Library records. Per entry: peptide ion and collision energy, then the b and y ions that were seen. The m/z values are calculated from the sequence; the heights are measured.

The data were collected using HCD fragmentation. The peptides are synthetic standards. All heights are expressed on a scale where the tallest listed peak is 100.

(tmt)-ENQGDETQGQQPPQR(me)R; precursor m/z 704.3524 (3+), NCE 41
173.121   3 (y2 2+), 175.119   53 (y1), 285.677   9 (y4 2+), 334.204   35 (y5 2+), 345.236   4 (y2), 359.213   39 (b1)
398.233   4 (y6 2+), 473.256   41 (b2), 490.773   9 (y8 2+), 554.802   6 (y9 2+), 570.347   9 (y4), 601.314   33 (b3)
605.326   19 (y10 2+), 658.336   25 (b4), 667.400   27 (y5), 669.847   31 (y11 2+), 755.871   3 (y13 2+), 773.363   100 (b5)
795.458   4 (y6), 819.901   3 (y14 2+), 876.922   5 (y15 2+), 902.405   52 (b6), 1003.453   24 (b7), 1131.512   10 (b8)
1188.533   9 (b9), 1316.592   5 (b10), 1444.650   3 (b11)

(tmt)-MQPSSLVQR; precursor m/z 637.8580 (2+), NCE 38
175.119   100 (y1), 303.178   11 (y2), 361.211   85 (b1), 402.246   9 (y3), 489.269   100 (b2), 515.330   6 (y4)
602.362   6 (y5), 673.354   12 (b4), 689.394   12 (y6), 760.386   62 (b5), 786.447   93 (y7), 873.470   54 (b6)
914.505   37 (y8), 972.539   22 (b7)

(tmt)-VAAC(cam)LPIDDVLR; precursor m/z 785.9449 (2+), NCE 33
175.119   85 (y1), 288.203   4 (y2), 329.239   79 (b1), 387.271   98 (y3), 400.276   55 (b2), 471.313   37 (b3)
502.298   95 (y4), 631.344   62 (b4), 744.428   100 (b5), 827.462   58 (y7), 940.546   21 (y8), 954.564   11 (b7)
1069.591   32 (b8), 1100.577   23 (y9), 1171.614   29 (y10), 1184.618   44 (b9), 1242.651   70 (y11), 1283.687   6 (b10)
1396.771   17 (b11)

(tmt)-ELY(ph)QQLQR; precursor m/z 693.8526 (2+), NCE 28
175.119   100 (y1), 303.178   36 (y2), 359.213   64 (b1), 416.262   17 (y3), 472.297   26 (b2), 544.320   15 (y4)
672.379   13 (y5), 715.327   13 (b3), 843.385   14 (b4), 915.408   16 (y6), 971.444   44 (b5), 1028.492   33 (y7)
1084.528   41 (b6), 1212.586   35 (b7)

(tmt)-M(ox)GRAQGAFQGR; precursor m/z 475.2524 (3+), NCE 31
175.119   33 (y1), 232.140   11 (y2), 254.137   7 (y4 2+), 295.668   7 (b3 2+), 331.186   5 (b4 2+), 360.199   15 (y3)
377.206   5 (b1), 395.216   3 (b5 2+), 417.714   3 (y8 2+), 423.726   6 (b6 2+), 434.227   6 (b2), 459.245   19 (b7 2+)
495.765   9 (y9 2+), 507.267   32 (y4), 524.276   100 (y10 2+), 532.779   20 (b8 2+), 578.305   16 (y5), 596.808   16 (b9 2+)
625.319   19 (b10 2+), 635.326   79 (y6), 661.365   4 (b4), 763.385   12 (y7), 834.422   16 (y8)

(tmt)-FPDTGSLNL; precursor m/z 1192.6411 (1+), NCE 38
246.145   4 (y2), 377.239   100 (b1), 474.291   5 (b2), 589.318   67 (b3), 690.366   10 (b4), 747.387   10 (b5)
816.410   10 (y8), 834.419   19 (b6), 947.504   4 (b7), 1061.547   6 (b8)

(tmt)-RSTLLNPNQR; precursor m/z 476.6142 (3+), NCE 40
175.119   100 (y1), 193.639   13 (b1 2+), 257.640   8 (y4 2+), 287.679   14 (b3 2+), 303.178   11 (y2), 344.221   5 (b4 2+)
386.271   5 (b1), 417.220   14 (y3), 457.785   42 (b6 2+), 478.270   3 (y8 2+), 506.311   4 (b7 2+), 514.273   47 (y4)
574.351   5 (b3), 628.316   45 (y5), 687.435   11 (b4), 741.400   16 (y6), 800.519   8 (b5), 854.484   5 (y7)
914.562   6 (b6), 1042.564   3 (y9)

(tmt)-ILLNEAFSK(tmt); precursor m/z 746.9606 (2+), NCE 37
343.254   100 (b1), 376.276   29 (y1), 456.338   85 (b2), 463.308   46 (y2), 569.422   43 (b3), 610.376   37 (y3)
681.413   44 (y4), 683.465   26 (b4), 810.456   22 (y5), 812.508   40 (b5), 883.545   30 (b6), 924.499   49 (y6)
1030.613   15 (b7), 1037.583   38 (y7), 1117.646   7 (b8), 1150.667   46 (y8)

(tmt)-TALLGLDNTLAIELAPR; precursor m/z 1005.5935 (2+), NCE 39
175.119   6 (y1), 272.172   29 (y2), 331.218   47 (b1), 343.209   10 (y3), 402.255   91 (b2), 456.293   40 (y4)
515.339   100 (b3), 585.336   9 (y5), 628.423   49 (b4), 685.445   26 (b5), 698.420   3 (y6), 769.457   13 (y7)
798.529   12 (b6), 882.541   9 (y8), 913.556   25 (b7), 983.588   14 (y9), 1027.599   11 (b8), 1097.631   49 (y10)
1128.646   9 (b9), 1212.658   18 (y11), 1241.730   8 (b10), 1312.767   11 (b11), 1325.742   7 (y12), 1382.764   45 (y13)
1425.851   4 (b12), 1495.848   25 (y14), 1608.932   8 (y15), 1679.969   7 (y16)

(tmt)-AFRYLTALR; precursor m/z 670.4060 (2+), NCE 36
175.119   100 (y1), 288.203   4 (y2), 301.207   9 (b1), 448.276   5 (b2), 460.288   4 (y4), 491.290   2 (b6 2+)
520.306   4 (y8 2+), 526.808   12 (b7 2+), 573.372   5 (y5), 583.350   21 (b8 2+), 604.377   8 (b3), 736.435   12 (y6)
767.440   3 (b4), 892.536   3 (y7), 981.572   6 (b6), 1052.609   16 (b7), 1165.693   43 (b8)

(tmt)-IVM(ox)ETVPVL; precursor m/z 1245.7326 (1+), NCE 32
328.223   6 (y3), 343.254   40 (b1), 442.323   40 (b2), 589.358   13 (b3), 718.401   27 (b4), 819.448   100 (b5)
918.517   88 (b6), 1114.638   14 (b8)